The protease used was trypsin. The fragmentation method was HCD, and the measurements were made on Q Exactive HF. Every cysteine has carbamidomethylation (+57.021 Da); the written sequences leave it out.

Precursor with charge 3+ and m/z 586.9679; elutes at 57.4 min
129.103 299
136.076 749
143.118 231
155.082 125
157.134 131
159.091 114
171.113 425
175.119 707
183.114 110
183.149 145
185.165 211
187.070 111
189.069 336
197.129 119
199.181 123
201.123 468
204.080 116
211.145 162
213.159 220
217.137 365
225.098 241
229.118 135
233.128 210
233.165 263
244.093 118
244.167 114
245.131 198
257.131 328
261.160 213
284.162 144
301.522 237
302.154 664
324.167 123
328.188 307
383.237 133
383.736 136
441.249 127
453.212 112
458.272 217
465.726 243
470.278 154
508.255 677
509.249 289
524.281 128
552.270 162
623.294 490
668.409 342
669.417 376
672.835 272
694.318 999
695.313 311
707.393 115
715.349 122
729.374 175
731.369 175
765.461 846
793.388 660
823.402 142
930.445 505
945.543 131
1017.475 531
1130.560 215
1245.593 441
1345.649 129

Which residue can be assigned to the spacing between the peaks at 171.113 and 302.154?
Taking the difference yields 131.041, in agreement with methionine (M), residue mass 131.040.

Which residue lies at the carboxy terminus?
R, arginine.

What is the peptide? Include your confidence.
1) IGMLVDLSHVADTTMR | 99%

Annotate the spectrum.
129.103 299 ?
136.076 749 ?
143.118 231 a(2)+
155.082 125 ?
157.134 131 ?
159.091 114 ?
171.113 425 b(2)+
175.119 707 y(1)+
183.114 110 int(LS-H2O)
183.149 145 ?
185.165 211 int(LV-CO)
187.070 111 int(AD)
189.069 336 int(GM)
197.129 119 ?
199.181 123 ?
201.123 468 int(LS)
204.080 116 ?
211.145 162 ?
213.159 220 int(LV)
217.137 365 int(ML-CO)
225.098 241 int(SH)
229.118 135 int(DL)
233.128 210 ?
233.165 263 ?
244.093 118 ?
244.167 114 ?
245.131 198 int(ML)
257.131 328 ?
261.160 213 ?
284.162 144 ?
301.522 237 ?
302.154 664 b(3)+
324.167 123 int(SHV)
328.188 307 int(LVD)
383.237 133 ?
383.736 136 ?
441.249 127 ?
453.212 112 int(DLSH)
458.272 217 ?
465.726 243 y(8)++
470.278 154 ?
508.255 677 y(4)+
509.249 289 ?
524.281 128 b(10)-H2O++
552.270 162 ?
623.294 490 ?
668.409 342 ?
669.417 376 ?
672.835 272 y(12)++
694.318 999 y(6)+
695.313 311 ?
707.393 115 ?
715.349 122 ?
729.374 175 y(13)++
731.369 175 ?
765.461 846 ?
793.388 660 y(7)+
823.402 142 y(15)++
930.445 505 y(8)+
945.543 131 ?
1017.475 531 y(9)+
1130.560 215 y(10)+
1245.593 441 y(11)+
1345.649 129 ?
Likely co-fragmented peptide: LFLNENPYPPLPSVR, 3+, precursor 585.99. Ions: 261.160: b(2)+, 458.272: y(4)+, 668.409: y(6)+, 731.369: b(6)+, 765.461: y(7)+